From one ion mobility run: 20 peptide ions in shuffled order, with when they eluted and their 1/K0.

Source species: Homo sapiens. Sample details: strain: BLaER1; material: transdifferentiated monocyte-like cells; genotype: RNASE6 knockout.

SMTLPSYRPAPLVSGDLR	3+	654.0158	66.7	0.845
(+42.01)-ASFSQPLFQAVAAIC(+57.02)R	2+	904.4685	88.5	1.115
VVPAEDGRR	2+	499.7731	2.6	0.840
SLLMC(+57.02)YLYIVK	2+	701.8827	85.8	0.992
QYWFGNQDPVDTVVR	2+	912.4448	74.1	1.102
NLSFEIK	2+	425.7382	45.5	0.779
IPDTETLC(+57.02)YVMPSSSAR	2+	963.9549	67.2	1.148
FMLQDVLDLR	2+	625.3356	86.7	0.972
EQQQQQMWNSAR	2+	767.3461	21.0	0.992
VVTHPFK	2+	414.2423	7.8	0.758
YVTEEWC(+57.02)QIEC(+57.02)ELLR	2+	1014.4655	87.3	1.161
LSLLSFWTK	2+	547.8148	86.4	0.866
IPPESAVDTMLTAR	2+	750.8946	65.3	1.013
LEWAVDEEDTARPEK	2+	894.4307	41.0	1.148
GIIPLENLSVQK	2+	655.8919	69.8	0.962
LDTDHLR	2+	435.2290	9.5	0.798
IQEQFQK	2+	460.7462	10.6	0.792
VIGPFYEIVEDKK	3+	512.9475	65.3	0.810
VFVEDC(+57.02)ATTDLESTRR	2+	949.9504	42.4	1.138
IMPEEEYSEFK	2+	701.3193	48.1	0.963